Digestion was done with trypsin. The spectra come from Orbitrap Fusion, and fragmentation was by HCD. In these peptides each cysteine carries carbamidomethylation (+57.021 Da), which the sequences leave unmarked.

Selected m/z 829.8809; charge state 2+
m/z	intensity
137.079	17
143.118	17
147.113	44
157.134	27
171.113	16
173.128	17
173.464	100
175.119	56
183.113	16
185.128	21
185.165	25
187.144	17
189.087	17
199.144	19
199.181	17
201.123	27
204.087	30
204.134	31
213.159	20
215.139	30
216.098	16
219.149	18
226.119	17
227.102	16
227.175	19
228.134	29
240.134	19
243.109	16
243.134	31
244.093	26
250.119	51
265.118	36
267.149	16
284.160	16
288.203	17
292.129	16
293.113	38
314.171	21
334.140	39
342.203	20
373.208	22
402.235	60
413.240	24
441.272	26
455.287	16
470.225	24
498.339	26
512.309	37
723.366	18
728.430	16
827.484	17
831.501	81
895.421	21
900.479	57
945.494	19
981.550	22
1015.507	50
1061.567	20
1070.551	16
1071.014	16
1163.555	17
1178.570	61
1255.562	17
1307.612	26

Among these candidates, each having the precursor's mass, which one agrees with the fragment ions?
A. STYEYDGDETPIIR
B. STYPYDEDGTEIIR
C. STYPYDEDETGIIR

Final answer: A, STYEYDGDETPIIR. Looking at matched b and y ions, we get 9 for A, 4 for B and 4 for C.

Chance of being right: 99%
Assigned peaks:
- 1178.570: y10
- 900.479: y8
- 175.119: y1
- 1015.507: y9
- 334.140: b3-H2O
- 1307.612: y11
- 498.339: y4
- 189.087: b2
- 288.203: y2
- 728.430: y6